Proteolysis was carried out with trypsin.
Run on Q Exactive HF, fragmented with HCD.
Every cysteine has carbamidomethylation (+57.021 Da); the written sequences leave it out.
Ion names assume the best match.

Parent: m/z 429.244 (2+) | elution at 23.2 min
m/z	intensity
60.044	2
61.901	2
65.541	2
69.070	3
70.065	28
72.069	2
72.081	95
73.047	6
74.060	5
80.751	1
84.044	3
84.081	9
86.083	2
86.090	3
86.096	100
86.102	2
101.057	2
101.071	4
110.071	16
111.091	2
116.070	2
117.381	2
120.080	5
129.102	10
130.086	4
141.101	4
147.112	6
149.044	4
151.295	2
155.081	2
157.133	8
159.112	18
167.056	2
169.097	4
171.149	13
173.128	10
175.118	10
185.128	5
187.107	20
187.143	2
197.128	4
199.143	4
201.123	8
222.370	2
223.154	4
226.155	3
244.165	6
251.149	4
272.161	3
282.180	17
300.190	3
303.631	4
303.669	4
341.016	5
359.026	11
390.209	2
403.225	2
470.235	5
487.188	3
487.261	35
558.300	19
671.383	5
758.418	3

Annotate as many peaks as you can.
| m/z | ion |
|---|---|
| 175.118 | y(1) +R |
| 390.209 | y(3) +SQ |
| 487.261 | y(4) +P |
| 558.300 | y(5) +A |
| 671.383 | y(6) +I |
| 758.418 | y(7) +S |
| 187.107 | b(2) +VS |
| 300.190 | b(3) +I |
| 470.235 | y(4)-NH3 |
| 169.097 | b(2)-H2O |
| 282.180 | b(3)-H2O |
| 159.112 | a(2) |
| 157.133 | internal IA-CO |
| 173.128 | internal SI-CO |
| 185.128 | internal IA |
| 201.123 | internal SI |
| 272.161 | internal SIA |
| 60.044 | Imm-S |
| 70.065 | Imm-P |
| 72.081 | Imm-V |
| 84.044 | Imm-Q-NH3 |
| 86.096 | Imm-L/I |
| 101.071 | Imm-Q |

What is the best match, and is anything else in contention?
1. VSIAPSQR [secure]

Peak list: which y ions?
y1, y3, y4, y5, y6 and y7.

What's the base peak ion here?
m/z: 86.096 | Ion: Imm-L/I | Description: the immonium ion of leucine or isoleucine